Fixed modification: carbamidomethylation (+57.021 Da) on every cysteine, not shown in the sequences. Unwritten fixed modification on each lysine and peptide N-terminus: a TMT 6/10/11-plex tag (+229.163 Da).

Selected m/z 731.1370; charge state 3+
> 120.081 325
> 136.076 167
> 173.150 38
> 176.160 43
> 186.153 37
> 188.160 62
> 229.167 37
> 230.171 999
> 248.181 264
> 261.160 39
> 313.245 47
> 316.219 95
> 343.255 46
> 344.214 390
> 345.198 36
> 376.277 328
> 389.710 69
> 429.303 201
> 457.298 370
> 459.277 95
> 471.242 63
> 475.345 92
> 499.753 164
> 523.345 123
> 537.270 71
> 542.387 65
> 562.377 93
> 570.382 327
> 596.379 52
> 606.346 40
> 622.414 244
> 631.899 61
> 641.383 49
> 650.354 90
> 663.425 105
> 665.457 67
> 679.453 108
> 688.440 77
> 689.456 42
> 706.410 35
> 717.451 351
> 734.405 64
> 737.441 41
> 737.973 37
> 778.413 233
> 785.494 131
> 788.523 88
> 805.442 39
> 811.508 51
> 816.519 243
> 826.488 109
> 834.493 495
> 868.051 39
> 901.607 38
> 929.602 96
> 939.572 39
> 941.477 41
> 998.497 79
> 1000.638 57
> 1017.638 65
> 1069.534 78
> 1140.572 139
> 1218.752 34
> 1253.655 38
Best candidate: NILFVIAKPDVFK, 99%
Chemical formula: C98[13C]12H178N19[15N]3O23
Explained intensity: 67%
Cleavages seen: 12 of 12
Observed mass: 2190.389 Da
Fragment matches: imm F = 120.08; tag ion = 230.17; int. LF = 261.16; a1 = 316.22; b1 = 344.21; y1 = 376.28; a2 = 429.30; b2 = 457.30; y2 = 523.35; a3 = 542.39; b3 = 570.38; y6²⁺ = 596.38; y3 = 622.41; y7²⁺ = 631.90; int. AKPD = 641.38; b8²⁺ = 679.45; y8²⁺ = 688.44; a4 = 689.46; b4 = 717.45; y4 = 737.44; y9²⁺ = 737.97; b10²⁺ = 785.49; a5 = 788.52; y10²⁺ = 811.51; b5 = 816.52; y5 = 834.49; y11²⁺ = 868.05; a6 = 901.61; b6 = 929.60; b7 = 1000.64
Apparently also in the isolation window: FCLQYGAALIYTSVK/3 at m/z 731.41, with y2 = 475.35; b2 = 537.27; y3 = 562.38; b3 = 650.35; y4 = 663.43; b4 = 778.41; y5 = 826.49; y6 = 939.57; b5 = 941.48; b6 = 998.50; b7 = 1069.53; b8 = 1140.57; b9 = 1253.66

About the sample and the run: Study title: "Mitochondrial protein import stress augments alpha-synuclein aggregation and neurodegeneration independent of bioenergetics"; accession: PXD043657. Source organism: Mus musculus. Proteins were digested with trypsin. Spectra from Orbitrap Fusion Lumos.